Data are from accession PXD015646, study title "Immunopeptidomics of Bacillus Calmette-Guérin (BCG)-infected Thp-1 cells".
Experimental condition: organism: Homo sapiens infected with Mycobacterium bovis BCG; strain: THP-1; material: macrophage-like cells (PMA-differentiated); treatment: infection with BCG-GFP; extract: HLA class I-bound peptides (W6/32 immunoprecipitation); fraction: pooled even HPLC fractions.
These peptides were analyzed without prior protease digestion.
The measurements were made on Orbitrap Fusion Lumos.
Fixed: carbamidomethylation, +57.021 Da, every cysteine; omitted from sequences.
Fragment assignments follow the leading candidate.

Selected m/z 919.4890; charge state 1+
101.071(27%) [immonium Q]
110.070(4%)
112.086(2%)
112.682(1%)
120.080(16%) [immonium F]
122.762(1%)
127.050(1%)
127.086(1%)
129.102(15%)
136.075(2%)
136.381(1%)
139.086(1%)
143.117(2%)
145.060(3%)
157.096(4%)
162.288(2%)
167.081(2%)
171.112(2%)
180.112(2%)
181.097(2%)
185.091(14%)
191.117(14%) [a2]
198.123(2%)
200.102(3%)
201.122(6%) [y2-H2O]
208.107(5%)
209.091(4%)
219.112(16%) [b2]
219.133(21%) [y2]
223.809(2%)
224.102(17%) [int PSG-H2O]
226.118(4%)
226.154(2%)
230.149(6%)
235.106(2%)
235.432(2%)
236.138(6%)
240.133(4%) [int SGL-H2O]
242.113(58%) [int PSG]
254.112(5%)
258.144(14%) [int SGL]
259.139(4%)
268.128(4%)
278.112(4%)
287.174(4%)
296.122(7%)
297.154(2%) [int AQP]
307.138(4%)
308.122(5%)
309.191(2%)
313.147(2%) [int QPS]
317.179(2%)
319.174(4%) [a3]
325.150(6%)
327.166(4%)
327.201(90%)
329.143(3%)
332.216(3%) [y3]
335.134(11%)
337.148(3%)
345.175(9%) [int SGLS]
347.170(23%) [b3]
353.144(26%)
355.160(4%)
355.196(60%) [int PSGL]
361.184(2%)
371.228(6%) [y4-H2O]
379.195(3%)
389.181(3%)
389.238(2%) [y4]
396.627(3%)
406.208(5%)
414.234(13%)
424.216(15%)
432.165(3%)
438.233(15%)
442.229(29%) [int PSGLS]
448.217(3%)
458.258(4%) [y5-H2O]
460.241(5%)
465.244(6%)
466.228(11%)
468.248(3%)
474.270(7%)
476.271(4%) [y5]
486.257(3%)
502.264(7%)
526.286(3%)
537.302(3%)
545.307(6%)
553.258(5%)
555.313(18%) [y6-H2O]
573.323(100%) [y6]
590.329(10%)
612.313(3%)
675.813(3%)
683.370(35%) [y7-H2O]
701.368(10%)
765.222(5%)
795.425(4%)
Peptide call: FAQPSGLSL, 99%
PTMs: none; Formula: C42H66N10O13; Theoretical neutral mass: 918.4811 Da; Mass error: +0.7 ppm; Backbone bonds with an ion: 6 of 8; Protein: NHL repeat-containing protein 2 (NHLRC2, Q8NBF2); Neutral mass: 918.482 Da; Order not fixed by the main ion series: F1-A2, S8-L9